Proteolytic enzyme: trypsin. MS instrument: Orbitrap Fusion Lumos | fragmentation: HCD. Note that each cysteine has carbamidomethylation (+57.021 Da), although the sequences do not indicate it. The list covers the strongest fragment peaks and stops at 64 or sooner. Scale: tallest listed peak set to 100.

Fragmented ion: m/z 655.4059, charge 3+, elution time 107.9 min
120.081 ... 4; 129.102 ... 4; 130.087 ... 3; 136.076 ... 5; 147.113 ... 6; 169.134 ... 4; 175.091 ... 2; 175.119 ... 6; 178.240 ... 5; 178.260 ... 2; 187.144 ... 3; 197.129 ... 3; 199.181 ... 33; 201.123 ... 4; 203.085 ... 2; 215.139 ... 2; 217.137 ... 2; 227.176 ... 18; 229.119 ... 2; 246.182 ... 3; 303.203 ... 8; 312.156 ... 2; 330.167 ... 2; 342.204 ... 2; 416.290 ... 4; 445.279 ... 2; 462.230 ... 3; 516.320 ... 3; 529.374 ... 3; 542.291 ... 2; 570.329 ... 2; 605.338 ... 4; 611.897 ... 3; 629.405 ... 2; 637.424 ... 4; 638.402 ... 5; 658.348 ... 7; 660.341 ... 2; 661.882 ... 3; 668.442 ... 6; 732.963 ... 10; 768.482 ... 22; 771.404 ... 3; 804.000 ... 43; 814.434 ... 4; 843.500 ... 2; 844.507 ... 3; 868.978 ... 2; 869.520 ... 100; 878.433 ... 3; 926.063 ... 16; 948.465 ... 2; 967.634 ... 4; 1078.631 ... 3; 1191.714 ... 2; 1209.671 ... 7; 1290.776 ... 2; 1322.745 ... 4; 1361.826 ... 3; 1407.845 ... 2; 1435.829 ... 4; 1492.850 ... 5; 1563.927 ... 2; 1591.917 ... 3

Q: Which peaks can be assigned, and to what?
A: 869.520: y16++, 804.000: y15++, 199.181: a2, 768.482: y14++, 227.176: b2, 926.063: y17++, 732.963: y13++, 303.203: y3, 147.113: y1, 668.442: y12++, 1435.829: b13, 129.102: y1-H2O, 416.290: y4, 169.134: int PV-CO, 611.897: y11++, 197.129: int PV, 529.374: y5, 130.087: y1-NH3, 246.182: y2, 1407.845: a13, 175.091: int MA-CO, 203.085: int MA, 342.204: int ELV

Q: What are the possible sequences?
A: LLMAAELVRPVLELLGVK (confident)

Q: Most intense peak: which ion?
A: m/z 869.520 represents y16++, namely the last 16 residues (MAAELVRPVLELLGVK), charge 2+.

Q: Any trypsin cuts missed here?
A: No, none.